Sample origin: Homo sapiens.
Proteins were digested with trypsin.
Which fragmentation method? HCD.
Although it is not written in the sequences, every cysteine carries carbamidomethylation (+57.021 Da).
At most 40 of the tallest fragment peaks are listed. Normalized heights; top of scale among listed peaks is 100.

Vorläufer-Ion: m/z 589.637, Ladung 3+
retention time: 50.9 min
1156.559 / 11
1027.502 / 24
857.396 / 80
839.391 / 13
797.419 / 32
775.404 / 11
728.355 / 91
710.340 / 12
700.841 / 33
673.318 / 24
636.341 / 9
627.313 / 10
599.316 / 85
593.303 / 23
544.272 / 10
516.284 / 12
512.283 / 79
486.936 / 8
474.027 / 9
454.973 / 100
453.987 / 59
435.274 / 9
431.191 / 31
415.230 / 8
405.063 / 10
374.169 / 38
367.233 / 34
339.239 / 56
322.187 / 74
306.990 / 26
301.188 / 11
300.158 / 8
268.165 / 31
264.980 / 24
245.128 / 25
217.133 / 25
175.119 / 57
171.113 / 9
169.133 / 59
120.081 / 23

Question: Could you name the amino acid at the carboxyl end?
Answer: Lysine [K].

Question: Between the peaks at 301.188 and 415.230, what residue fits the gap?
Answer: The spacing comes out at 114.042. That corresponds to asparagine (N), residue mass 114.043.

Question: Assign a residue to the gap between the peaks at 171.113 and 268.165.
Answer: The spacing comes out at 97.052. That corresponds to proline (P), residue mass 97.053.

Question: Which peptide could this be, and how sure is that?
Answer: {"LGPVPFEGLEESPNGPK": "99%"}

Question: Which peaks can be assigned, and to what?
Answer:
- Imm-F, 120.081
- b2+, 171.113
- internal-PF-CO, 217.133
- internal-PF, 245.128
- b3+, 268.165
- y6++, 300.158
- y3+, 301.188
- a4+, 339.239
- b4+, 367.233
- internal-PFE, 374.169
- y4+, 415.230
- internal-PFEG, 431.191
- y5+, 512.283
- y6+, 599.316
- internal-PVPFEG, 627.313
- internal-PFEGLE, 673.318
- y13++, 700.841
- y7-H2O+, 710.340
- y7+, 728.355
- b8+, 797.419
- y8-H2O+, 839.391
- y8+, 857.396
- y10+, 1027.502
- y11+, 1156.559